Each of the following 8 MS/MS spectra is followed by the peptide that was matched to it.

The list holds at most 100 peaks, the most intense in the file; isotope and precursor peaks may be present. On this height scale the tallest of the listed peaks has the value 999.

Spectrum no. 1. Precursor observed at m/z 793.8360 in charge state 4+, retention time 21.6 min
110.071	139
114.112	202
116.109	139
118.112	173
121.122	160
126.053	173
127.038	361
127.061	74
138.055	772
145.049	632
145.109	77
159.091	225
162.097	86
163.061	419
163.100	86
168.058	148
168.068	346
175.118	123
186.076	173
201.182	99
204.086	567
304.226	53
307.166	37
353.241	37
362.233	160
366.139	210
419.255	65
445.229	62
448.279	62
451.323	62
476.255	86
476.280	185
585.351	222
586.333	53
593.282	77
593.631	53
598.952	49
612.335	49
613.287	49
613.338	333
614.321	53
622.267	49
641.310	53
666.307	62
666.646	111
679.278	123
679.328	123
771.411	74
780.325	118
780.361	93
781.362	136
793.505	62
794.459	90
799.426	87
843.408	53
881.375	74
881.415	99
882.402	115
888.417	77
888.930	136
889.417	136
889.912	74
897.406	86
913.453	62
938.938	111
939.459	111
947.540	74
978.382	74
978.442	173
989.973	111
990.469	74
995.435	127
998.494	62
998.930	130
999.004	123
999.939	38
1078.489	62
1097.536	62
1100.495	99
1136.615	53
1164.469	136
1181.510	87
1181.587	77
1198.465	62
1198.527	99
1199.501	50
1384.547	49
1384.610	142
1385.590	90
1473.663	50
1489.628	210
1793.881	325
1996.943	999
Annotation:
110.071 immonium H
114.112 tag reporter
116.109 tag reporter
118.112 tag reporter
121.122 tag reporter
138.055 HexNAc fragment
159.091 immonium W
168.068 HexNAc-2H2O
175.118 y(1)+
186.076 HexNAc-H2O
204.086 HexNAc
307.166 b(4)++
362.233 b(1)+
366.139 HexHexNAc
419.255 b(2)+
448.279 a(3)+
476.280 b(3)+
613.338 b(4)+
622.267 y(4)+
666.307 Y1+++
666.646 Y1+++ M+1
780.361 y(6)+
799.426 b(5)+
913.453 b(6)+
995.435 y(8)+
1097.536 b(8)-H2O+
1100.495 Y2++
1164.469 y(9)-NH3+
1181.510 y(9)+
1996.943 Y1+
ID: (itraq8)-GGGHWN(HexNAc2Hex6)TTGC(cam)WTR, highly likely

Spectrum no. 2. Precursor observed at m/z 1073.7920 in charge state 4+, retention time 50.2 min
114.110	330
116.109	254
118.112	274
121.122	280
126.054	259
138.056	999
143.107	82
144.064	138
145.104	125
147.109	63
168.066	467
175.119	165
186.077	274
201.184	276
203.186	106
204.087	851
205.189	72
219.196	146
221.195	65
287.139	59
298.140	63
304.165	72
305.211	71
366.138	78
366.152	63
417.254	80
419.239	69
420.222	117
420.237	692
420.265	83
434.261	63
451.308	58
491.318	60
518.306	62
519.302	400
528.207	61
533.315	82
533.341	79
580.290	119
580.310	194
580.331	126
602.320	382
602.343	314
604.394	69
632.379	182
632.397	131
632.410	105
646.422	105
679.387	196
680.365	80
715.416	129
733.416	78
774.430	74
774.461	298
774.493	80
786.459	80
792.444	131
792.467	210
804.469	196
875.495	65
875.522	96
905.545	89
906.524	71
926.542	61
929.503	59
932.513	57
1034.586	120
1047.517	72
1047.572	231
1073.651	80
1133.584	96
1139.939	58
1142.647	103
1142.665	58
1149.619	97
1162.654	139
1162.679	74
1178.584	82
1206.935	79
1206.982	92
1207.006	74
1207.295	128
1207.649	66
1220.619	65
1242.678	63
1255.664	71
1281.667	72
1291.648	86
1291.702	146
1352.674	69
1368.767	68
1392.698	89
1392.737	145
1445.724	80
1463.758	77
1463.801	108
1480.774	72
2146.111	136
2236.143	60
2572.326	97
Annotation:
114.110 tag reporter
116.109 tag reporter
118.112 tag reporter
121.122 tag reporter
138.056 HexNAc fragment
144.064 HexNAc fragment
168.066 HexNAc-2H2O
175.119 y(1)+
186.077 HexNAc-H2O
204.087 HexNAc
287.139 y(2)-NH3+
304.165 y(2)+
305.211 intact tag
366.138 HexHexNAc
417.254 y(3)+
420.237 b(1)+
491.318 a(2)+
519.302 b(2)+
580.310 y(4)+
604.394 a(3)+
632.397 b(3)+
679.387 y(5)+
715.416 b(4)-H2O+
733.416 int K(itraq8)DNA
774.461 y(6)-H2O+
786.459 b(5)-H2O+
792.467 y(6)+
804.469 b(5)+
875.522 b(6)+
905.545 y(7)+
1034.586 y(8)+
1047.572 b(8)+
1162.654 y(9)+
1178.584 b(9)+
1206.982 Y1+++
1255.664 Y1+Fuc+++
1291.702 b(10)+
1392.737 y(11)+
1463.758 y(12)+
2236.143 b(16)-H2O+
ID: (itraq8)-DVITAAGDMLK(itraq8)DN(HexNAc2Hex2Fuc1)ATEQEILVYLER, highly likely

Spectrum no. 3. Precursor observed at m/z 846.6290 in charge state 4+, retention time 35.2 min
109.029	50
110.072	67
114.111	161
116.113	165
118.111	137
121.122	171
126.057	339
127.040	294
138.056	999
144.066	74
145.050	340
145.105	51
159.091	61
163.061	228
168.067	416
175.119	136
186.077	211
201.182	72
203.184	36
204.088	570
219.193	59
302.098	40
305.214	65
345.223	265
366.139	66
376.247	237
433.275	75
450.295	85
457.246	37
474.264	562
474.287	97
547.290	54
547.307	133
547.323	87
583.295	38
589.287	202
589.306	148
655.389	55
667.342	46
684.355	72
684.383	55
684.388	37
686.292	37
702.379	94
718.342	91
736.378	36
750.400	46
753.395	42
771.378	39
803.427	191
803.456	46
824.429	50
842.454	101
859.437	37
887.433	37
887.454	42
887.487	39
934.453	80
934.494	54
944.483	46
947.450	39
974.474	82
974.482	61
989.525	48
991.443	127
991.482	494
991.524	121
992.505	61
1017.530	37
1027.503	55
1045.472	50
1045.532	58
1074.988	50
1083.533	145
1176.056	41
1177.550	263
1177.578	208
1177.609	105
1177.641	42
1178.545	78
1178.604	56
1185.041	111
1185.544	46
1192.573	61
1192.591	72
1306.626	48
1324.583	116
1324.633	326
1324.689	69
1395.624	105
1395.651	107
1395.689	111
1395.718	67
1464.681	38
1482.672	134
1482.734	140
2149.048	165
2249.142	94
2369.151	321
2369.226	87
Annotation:
110.072 immonium H
114.111 tag reporter
116.113 tag reporter
118.111 tag reporter
121.122 tag reporter
138.056 HexNAc fragment
144.066 HexNAc fragment
159.091 immonium W
168.067 HexNAc-2H2O
175.119 y(1)+
186.077 HexNAc-H2O
204.088 HexNAc
302.098 int DEG
305.214 intact tag
345.223 y(3)+
366.139 HexHexNAc
376.247 b(1)+
433.275 b(2)+
457.246 y(4)-NH3+
474.264 y(4)+
547.307 b(3)+
589.287 y(5)+
667.342 b(4)-NH3+
684.355 y(6)-H2O+
684.383 b(4)+
702.379 y(6)+
753.395 b(5)-H2O+
803.427 y(7)+
824.429 b(6)-H2O+
842.454 b(6)+
934.453 y(8)+
974.474 y(9)-NH3+
989.525 b(7)+
991.482 y(9)+
1083.533 Y0++
1177.578 y(10)+
1306.626 y(11)-H2O+
1324.633 y(11)+
1395.689 y(12)+
1464.681 b(11)+
1482.734 y(13)+
2369.151 Y1+
ID: (itraq8)-AGN(HexNAc2Hex5)HSAFWGMTLDEGIR selected as M+1, highly likely

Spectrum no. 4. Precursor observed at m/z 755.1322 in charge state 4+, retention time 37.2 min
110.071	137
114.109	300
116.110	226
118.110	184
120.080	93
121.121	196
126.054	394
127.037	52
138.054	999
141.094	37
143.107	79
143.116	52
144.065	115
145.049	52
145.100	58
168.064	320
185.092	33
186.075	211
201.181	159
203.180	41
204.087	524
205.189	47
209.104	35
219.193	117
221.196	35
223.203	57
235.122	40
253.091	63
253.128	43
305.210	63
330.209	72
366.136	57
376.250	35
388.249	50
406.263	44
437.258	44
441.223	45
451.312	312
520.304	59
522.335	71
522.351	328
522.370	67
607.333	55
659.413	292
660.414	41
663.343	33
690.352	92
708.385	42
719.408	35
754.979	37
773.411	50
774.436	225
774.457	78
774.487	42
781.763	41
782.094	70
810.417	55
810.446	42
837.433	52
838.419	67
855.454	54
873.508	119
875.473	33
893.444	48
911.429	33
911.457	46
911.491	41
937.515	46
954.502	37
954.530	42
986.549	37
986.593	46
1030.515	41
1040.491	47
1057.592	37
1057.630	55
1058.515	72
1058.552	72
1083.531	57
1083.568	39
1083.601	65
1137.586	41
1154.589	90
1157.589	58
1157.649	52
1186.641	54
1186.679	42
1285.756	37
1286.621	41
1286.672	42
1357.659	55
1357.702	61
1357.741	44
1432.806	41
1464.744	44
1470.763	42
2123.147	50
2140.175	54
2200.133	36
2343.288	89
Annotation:
110.071 immonium H
114.109 tag reporter
116.110 tag reporter
118.110 tag reporter
121.121 tag reporter
138.054 HexNAc fragment
144.065 HexNAc fragment
168.064 HexNAc-2H2O
186.075 HexNAc-H2O
204.087 HexNAc
209.104 int HA
253.091 int DH
305.210 intact tag
330.209 y(3)++
366.136 HexHexNAc
406.263 b(1)+
437.258 y(5)++
451.312 y(1)+
520.304 b(2)+
522.351 y(2)+
607.333 b(3)+
659.413 y(3)+
660.414 y(3)+ M+1
708.385 b(4)+
774.436 y(4)+
781.763 Y1+++
782.094 Y1+++ M+1
837.433 b(5)-H2O+
838.419 b(5)-NH3+
855.454 b(5)+
873.508 y(5)+
954.530 b(6)+
986.593 y(6)+
1057.630 y(7)+
1083.568 b(7)+
1137.586 b(8)-NH3+
1154.589 b(8)+
1186.679 y(8)+
1285.756 y(9)+
1432.806 y(10)+
1464.744 b(11)-NH3+
2140.175 Y0+
2343.288 Y1+
ID: (itraq8)-TNSTFVEALVDHAK(itraq8), glycosylated (about 876 Da of glycan, composition uncertain), taking the precursor as the M+1 isotope peak, highly likely

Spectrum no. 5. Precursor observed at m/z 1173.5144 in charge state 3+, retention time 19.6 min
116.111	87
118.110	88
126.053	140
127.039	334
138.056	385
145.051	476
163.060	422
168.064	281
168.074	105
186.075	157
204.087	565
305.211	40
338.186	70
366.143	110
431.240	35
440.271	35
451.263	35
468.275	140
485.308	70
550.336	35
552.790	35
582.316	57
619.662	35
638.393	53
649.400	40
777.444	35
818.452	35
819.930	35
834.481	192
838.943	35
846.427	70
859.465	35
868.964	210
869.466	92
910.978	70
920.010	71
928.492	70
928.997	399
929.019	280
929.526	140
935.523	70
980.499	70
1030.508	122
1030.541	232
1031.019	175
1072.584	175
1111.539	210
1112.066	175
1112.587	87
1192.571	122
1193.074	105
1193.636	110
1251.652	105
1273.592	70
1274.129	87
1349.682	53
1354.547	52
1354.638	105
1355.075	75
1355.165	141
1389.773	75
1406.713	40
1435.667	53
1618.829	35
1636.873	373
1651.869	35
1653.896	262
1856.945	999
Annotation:
116.111 tag reporter
118.110 tag reporter
138.056 HexNAc fragment
168.064 HexNAc-2H2O
186.075 HexNAc-H2O
204.087 HexNAc
305.211 intact tag
366.143 HexHexNAc
451.263 y(3)+
468.275 b(1)+
550.336 y(4)+
552.790 b(7)++
582.316 b(2)+
619.662 Y1+++
649.400 y(5)+
834.481 y(7)+
928.997 Y1++
935.523 y(8)+
1030.541 Y2++
1072.584 y(9)+
1192.571 Y4++
1193.074 Y4++ M+1
1653.896 Y0+
ID: (itraq8)-YN(HexNAc2Hex9)HTGQVVIYR, highly likely

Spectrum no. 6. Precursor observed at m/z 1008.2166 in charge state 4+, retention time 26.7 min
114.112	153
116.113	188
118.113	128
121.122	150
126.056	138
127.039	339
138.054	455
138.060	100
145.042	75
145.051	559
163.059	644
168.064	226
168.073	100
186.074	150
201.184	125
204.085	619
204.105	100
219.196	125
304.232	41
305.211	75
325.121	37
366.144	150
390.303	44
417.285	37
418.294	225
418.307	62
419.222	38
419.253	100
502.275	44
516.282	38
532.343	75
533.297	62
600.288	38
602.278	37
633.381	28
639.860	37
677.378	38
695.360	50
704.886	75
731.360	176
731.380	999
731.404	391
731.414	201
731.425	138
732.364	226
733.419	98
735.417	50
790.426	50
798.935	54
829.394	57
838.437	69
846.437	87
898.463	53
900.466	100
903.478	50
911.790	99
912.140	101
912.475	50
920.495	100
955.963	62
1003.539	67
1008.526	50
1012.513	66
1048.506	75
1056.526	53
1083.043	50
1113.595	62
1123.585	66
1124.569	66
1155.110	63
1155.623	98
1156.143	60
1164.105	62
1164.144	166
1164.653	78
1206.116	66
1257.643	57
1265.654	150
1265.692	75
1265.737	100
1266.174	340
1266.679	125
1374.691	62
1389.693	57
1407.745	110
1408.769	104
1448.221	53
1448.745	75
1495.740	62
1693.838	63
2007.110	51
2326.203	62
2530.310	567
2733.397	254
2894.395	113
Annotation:
114.112 tag reporter
116.113 tag reporter
118.113 tag reporter
121.122 tag reporter
138.054 HexNAc fragment
168.064 HexNAc-2H2O
186.074 HexNAc-H2O
204.085 HexNAc
305.211 intact tag
366.144 HexHexNAc
390.303 a(1)+
418.294 b(1)+
532.343 b(2)+
633.381 b(3)+
639.860 y(8)++
677.378 int DEK(itraq8)
731.380 y(6)+
790.426 b(9)-NH3++
798.935 b(9)++
829.394 y(7)-NH3+
898.463 y(13)++
903.478 b(6)-NH3+
911.790 Y2+++
920.495 b(6)+
1003.539 b(13)++
1164.144 Y0++
1164.653 Y0++ M+1
1265.654 Y1++
1407.745 y(9)+
1448.221 Y3++
2530.310 Y1+
2733.397 Y2+
ID: (itraq8)-IN(HexNAc2Hex8)TTADEK(itraq8)DPTNPFR, highly likely

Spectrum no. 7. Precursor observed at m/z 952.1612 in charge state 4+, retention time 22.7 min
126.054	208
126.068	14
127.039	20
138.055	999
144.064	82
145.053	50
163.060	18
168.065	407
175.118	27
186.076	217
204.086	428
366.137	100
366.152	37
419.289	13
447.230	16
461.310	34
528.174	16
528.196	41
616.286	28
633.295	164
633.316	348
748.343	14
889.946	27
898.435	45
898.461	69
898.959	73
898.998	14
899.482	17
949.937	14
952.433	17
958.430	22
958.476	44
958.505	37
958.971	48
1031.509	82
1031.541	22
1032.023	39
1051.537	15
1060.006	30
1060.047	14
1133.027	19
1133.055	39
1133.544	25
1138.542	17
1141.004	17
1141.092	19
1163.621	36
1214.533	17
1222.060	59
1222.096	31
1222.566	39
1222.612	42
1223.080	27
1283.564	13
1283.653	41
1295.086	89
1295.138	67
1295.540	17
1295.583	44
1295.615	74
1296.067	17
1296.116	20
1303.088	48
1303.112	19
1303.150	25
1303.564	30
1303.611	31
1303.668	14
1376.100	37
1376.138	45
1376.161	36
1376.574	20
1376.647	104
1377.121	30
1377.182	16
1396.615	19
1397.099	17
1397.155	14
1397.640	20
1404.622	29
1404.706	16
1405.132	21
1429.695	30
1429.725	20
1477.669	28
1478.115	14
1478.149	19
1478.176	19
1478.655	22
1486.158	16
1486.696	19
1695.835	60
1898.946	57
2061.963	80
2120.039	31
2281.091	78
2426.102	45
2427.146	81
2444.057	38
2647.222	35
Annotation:
138.055 HexNAc fragment
144.064 HexNAc fragment
168.065 HexNAc-2H2O
175.118 y(1)+
186.076 HexNAc-H2O
204.086 HexNAc
366.137 HexHexNAc
366.152 y(6)-NH3++
447.230 y(4)+
461.310 b(1)+
528.196 Hex2HexNAc
616.286 y(5)-NH3+
633.316 y(5)+
748.343 y(6)+
958.476 Y1++
958.971 Y1++ M+1
1031.509 Y1+Fuc++
1060.006 Y2++
1133.055 Y2+Fuc++
1138.542 y(10)+
1222.060 Y4++
1222.566 Y4++ M+1
1303.112 Y5++
1303.611 Y5++ M+1
2281.091 Y3+
ID: (itraq8)-RN(HexNAc4Hex7Fuc1)FTAADWGQSR, highly likely

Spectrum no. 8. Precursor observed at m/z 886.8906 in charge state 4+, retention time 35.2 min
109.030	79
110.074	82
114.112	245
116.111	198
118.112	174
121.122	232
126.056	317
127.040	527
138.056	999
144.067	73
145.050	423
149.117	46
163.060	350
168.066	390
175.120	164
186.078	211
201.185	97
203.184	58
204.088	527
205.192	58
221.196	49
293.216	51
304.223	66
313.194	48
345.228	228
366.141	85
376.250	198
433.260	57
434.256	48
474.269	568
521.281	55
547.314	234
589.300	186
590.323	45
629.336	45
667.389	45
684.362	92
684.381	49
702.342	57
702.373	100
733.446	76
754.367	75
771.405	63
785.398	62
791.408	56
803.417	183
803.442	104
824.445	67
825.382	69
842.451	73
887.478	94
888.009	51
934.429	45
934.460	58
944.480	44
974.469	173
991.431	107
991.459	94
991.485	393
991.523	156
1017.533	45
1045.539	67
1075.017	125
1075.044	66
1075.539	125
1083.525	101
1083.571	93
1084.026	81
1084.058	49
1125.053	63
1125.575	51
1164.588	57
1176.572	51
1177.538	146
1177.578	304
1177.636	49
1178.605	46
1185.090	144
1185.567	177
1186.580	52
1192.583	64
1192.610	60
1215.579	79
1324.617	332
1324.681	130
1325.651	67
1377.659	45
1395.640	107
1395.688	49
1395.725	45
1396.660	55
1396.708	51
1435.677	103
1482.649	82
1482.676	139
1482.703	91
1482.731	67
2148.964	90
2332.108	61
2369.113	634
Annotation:
110.074 immonium H
114.112 tag reporter
116.111 tag reporter
118.112 tag reporter
121.122 tag reporter
138.056 HexNAc fragment
144.067 HexNAc fragment
168.066 HexNAc-2H2O
175.120 y(1)+
186.078 HexNAc-H2O
204.088 HexNAc
345.228 y(3)+
366.141 HexHexNAc
376.250 b(1)+
474.269 y(4)+
547.314 b(3)+
589.300 y(5)+
684.362 y(6)-H2O+
684.381 b(4)+
702.373 y(6)+
754.367 b(5)-NH3+
771.405 b(5)+
803.417 y(7)+
824.445 b(6)-H2O+
842.451 b(6)+
934.460 y(8)+
974.469 y(9)-NH3+
991.485 y(9)+
1083.525 Y0++
1084.026 Y0++ M+1
1177.578 y(10)+
1185.090 Y1++
1215.579 b(9)-NH3+
1324.617 y(11)+
1377.659 y(12)-H2O+
1395.688 y(12)+
1482.703 y(13)+
2369.113 Y1+
ID: (itraq8)-AGN(HexNAc2Hex6)HSAFWGMTLDEGIR, highly likely

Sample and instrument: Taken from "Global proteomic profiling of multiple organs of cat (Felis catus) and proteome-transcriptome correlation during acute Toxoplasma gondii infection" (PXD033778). Species sampled: Felis catus. The protease here was trypsin. The data come from TripleTOF 5600.